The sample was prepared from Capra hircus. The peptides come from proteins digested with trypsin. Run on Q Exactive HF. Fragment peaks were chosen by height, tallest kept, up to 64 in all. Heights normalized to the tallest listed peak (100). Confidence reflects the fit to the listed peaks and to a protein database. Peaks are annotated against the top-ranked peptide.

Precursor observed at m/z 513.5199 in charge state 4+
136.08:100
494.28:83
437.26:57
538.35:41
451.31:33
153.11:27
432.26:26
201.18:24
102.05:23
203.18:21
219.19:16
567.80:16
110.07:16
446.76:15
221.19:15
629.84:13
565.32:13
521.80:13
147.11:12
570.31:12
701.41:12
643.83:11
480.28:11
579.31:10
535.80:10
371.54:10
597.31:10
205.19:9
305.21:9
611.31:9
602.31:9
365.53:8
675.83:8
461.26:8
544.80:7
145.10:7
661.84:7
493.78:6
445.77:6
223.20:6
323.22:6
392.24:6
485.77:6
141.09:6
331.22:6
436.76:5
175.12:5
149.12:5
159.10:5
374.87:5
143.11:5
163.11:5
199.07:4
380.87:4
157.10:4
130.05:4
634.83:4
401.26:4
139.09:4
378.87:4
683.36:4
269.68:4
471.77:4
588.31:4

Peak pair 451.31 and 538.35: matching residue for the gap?
Between the peaks lies a gap of 87.04, matching serine (S), for which the residue mass is 87.03.

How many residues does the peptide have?
The peptide has 12 residues.

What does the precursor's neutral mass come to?
(m/z − 1.00728) × 4 = 2050.050 Da.

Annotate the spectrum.
y(1) +K[iTRAQ8plex] at 451.31; y(2) +S at 538.35; y(2)^2 at 269.68; y(3) +Y at 701.41; b(1) +[iTRAQ8plex]-S at 392.24; b(3)^2 +IR at 331.22; b(5)^2 +PD at 437.26; b(6)^2 +N at 494.28; b(7)^2 +M[Oxidation] at 567.80; b(8)^2 +S at 611.31; b(9)^2 +E at 675.83; b(6)-NH3^2 at 485.77; b(8)-H2O^2 at 602.31; imm E at 102.05; imm Y at 136.08; tag ion at 305.21

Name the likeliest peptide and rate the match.
[iTRAQ8plex]-SIRPDNM[Oxidation]SEYSK[iTRAQ8plex], 0.99

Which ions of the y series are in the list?
y1, y2 and y3.

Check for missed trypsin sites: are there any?
No site was missed.

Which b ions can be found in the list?
b1, b3, b5, b6, b7, b8 and b9.

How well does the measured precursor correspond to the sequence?
Using the theoretical m/z of 513.5226, one obtains an error of -5.3 ppm.